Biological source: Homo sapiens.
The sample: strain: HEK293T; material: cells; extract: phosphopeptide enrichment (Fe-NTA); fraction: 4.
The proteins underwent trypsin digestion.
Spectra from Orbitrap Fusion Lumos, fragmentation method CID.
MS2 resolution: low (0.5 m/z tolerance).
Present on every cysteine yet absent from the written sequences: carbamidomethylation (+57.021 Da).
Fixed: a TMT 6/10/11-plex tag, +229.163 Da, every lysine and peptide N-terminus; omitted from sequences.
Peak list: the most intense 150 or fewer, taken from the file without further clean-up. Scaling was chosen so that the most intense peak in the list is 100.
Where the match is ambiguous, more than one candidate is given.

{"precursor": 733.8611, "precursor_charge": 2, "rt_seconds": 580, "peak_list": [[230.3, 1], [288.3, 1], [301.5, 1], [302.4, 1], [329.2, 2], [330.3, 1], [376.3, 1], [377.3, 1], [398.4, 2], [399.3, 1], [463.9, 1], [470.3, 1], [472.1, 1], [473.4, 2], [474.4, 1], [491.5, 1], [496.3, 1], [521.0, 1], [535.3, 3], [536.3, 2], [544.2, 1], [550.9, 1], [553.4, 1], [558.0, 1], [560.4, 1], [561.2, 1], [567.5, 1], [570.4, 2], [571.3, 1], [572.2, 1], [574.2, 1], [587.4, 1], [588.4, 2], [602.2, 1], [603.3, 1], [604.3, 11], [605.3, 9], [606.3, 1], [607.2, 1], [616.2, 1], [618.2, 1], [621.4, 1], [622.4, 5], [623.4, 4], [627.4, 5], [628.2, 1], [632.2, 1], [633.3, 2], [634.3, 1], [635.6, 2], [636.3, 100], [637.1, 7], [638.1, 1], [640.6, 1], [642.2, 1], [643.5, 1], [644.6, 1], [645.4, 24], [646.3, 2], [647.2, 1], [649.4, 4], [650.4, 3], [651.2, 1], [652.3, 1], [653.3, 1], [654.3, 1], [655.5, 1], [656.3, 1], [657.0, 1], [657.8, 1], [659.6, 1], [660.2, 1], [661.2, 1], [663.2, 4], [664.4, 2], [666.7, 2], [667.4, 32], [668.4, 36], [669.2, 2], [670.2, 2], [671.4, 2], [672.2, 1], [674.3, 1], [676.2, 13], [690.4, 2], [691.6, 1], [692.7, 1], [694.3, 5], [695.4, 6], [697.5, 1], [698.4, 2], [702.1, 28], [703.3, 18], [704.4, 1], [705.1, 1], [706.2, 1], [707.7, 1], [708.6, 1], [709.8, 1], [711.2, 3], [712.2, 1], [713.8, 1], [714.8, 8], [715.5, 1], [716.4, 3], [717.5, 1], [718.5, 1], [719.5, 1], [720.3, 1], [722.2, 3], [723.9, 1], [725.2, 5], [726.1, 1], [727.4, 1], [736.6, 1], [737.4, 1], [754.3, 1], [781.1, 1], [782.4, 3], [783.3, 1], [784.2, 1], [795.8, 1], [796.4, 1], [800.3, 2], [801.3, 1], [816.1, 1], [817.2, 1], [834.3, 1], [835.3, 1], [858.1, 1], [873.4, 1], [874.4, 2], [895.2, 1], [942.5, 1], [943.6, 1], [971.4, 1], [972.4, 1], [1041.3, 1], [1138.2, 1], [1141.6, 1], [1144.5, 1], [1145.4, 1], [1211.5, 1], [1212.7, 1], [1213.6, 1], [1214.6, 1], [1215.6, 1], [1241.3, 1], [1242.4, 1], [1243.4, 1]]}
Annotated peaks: y2 +PK 473.4 | y3 +P 570.4 | y4 +P 667.4 | b3 +VS[+79.9663]H 633.3 | b4 +S[+79.9663] 800.3 | y4-H2O 649.4 | b3-H3PO4 535.3 | b4-H3PO4 702.1 | b4-H2O 782.4 | b3+i 634.3 | b4-H2O+i 783.3 | b4+i 801.3
Peptide call: VS[+79.9663]HS[+79.9663]PPPK
Confidence: almost certain, 99%
Modified residues: phosphorylation on S2 and phosphorylation on S4 | Chemical formula: C54[13C]8H103N13[15N]2O21P2 | Calculated monoisotopic mass: 1465.7137 Da | Mass error: -4.1 ppm | Matched intensity: 18% | Organism: Homo sapiens | Precursor neutral mass: 1465.708 Da | Order not shown by the fragments: V1-H3, P7-K8